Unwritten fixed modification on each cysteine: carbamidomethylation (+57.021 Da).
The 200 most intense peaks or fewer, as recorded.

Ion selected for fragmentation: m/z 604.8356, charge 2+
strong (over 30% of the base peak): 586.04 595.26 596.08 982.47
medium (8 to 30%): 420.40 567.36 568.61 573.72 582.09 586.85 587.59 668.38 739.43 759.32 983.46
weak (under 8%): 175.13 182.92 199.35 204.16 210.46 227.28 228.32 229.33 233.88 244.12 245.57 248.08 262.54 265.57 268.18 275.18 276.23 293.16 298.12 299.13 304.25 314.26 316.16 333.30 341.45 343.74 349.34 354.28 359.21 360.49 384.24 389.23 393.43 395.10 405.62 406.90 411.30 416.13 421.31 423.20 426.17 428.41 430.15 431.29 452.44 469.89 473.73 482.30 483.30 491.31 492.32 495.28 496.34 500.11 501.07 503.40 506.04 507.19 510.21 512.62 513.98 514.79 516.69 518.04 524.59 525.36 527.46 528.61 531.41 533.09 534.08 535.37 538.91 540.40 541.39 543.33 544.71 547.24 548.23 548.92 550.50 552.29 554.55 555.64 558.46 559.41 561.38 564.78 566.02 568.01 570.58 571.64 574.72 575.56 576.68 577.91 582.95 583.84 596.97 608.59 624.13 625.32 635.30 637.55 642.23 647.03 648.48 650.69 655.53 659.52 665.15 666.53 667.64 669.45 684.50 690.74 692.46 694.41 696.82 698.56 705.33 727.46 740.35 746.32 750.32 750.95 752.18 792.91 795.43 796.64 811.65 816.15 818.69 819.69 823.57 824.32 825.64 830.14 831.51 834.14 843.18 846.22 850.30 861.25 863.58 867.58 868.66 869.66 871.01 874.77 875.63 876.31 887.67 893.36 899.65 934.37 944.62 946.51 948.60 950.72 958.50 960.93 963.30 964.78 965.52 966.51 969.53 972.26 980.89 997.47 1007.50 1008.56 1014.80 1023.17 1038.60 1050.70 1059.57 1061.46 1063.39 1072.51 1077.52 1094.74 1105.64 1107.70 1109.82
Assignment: ILNEATFATTK 99%
Modifications: none; Molecular formula: C54H89N13O18; Calculated monoisotopic mass: 1207.6449 Da; Precursor error: +9.7 ppm; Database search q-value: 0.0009; Taxon: Serendipita vermifera
Peak annotations:
mz,ion
227.28,b2
349.34,y3
420.40,y4
421.31,y4 M+1
541.39,b5
567.36,y5
625.32,b6-NH3
642.23,b6
668.38,y6
669.45,y6 M+1
739.43,y7
740.35,y7 M+1
965.52,y9-NH3
982.47,y9
983.46,y9 M+1

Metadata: Biological source: Serendipita vermifera MAFF 305830. Conditions of this sample: method: 2D LC-MS/MS, LTQ Orbitrap. The protease used was trypsin. Low-resolution MS/MS; allow 0.5 m/z on fragment masses.